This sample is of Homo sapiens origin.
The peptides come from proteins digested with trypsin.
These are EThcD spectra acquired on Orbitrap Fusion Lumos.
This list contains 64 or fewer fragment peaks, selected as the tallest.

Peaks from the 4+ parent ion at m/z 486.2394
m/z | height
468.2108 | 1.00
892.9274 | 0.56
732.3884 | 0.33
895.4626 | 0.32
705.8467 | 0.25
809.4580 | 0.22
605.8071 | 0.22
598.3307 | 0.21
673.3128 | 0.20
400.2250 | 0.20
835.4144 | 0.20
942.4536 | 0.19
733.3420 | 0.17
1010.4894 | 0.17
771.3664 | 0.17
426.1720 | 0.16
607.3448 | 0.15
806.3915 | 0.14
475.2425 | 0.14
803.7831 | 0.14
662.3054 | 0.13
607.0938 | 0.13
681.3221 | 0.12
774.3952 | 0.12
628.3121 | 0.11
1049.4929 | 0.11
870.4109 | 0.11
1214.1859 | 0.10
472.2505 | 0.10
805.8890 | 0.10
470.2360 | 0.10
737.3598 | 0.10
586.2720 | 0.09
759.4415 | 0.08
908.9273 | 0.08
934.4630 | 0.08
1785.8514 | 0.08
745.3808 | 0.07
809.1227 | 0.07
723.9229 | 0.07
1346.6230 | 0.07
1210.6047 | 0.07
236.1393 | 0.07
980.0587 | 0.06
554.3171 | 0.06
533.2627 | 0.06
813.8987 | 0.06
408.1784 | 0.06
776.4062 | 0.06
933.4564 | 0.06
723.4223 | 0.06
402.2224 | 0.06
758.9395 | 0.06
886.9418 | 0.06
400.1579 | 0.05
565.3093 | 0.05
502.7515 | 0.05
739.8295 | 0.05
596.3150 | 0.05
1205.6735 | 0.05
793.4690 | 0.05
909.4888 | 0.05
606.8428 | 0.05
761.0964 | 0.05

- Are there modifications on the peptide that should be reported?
  Nope.

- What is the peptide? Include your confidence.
  #1 SVEHKAPEDTVAEMKDR, 0.99

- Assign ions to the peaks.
  402.22 (z3), 470.24 (c4), 475.24 (y8^2), 533.26 (z4), 598.33 (c5), 605.81 (c11^2), 662.31 (z5), 673.31 (z12^2), 681.32 (y12^2), 705.85 (c13^2), 733.34 (z6), 737.36 (z13^2), 771.37 (c14^2), 805.89 (z14^2), 806.39 (z14^2 13C), 813.90 (y14^2), 835.41 (c15^2), 870.41 (z15^2), 892.93 (c16^2), 895.46 (c8), 933.46 (z8), 934.46 (z8+H), 1010.49 (c9), 1049.49 (z9+H), 1210.60 (c11), 1346.62 (z12+H)

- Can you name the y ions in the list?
  y8, y12 and y14.

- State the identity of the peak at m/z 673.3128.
  Peak at m/z 673.3128, assigned z12^2: the last 12 residues (APEDTVAEMKDR), charge 2+.